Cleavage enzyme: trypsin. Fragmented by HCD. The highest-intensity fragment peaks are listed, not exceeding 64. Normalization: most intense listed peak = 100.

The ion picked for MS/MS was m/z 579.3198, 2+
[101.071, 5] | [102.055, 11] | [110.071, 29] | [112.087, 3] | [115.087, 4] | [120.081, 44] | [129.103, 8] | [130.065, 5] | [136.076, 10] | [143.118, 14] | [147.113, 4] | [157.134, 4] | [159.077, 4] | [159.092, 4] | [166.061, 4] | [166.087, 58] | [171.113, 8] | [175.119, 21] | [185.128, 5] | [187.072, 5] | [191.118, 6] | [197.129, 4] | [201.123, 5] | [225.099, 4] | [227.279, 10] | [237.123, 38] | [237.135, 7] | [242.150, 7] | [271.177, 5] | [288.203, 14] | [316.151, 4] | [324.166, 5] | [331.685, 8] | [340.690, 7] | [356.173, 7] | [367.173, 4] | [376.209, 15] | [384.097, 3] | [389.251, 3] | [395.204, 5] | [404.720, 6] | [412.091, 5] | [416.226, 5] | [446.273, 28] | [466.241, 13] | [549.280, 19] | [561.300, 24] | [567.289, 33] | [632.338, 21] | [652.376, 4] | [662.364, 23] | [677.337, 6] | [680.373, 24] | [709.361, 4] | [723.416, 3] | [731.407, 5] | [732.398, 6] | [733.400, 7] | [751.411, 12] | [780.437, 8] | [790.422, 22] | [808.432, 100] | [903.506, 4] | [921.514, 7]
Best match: VHSAATIAGIAF (confident, 99%)
Mods: none
Chemical formula: C53H84N14O15
Neutral mass: 1156.625 Da
Annotated peaks: 166.09 [y1+] | 237.12 [y2+] | 237.14 [b2+] | 324.17 [b3+] | 395.20 [b4+] | 466.24 [b5+] | 567.29 [b6+] | 680.37 [b7+] | 340.69 [b7++] | 751.41 [b8+] | 376.21 [b8++] | 808.43 [b9+] | 404.72 [b9++] | 921.51 [b10+] | 549.28 [b6-H2O+] | 662.36 [b7-H2O+] | 331.69 [b7-H2O++] | 733.40 [b8-H2O+] | 790.42 [b9-H2O+] | 903.51 [b10-H2O+] | 652.38 [a7+] | 723.42 [a8+] | 780.44 [a9+] | 143.12 [internal-GI-CO] | 157.13 [internal-IA-CO] | 159.08 [internal-SA] | 171.11 [internal-GI] | 185.13 [internal-IA] | 225.10 [internal-HS] | 242.15 [internal-IAG] | 367.17 [internal-HSAA] | 110.07 [imm. H] | 120.08 [imm. F]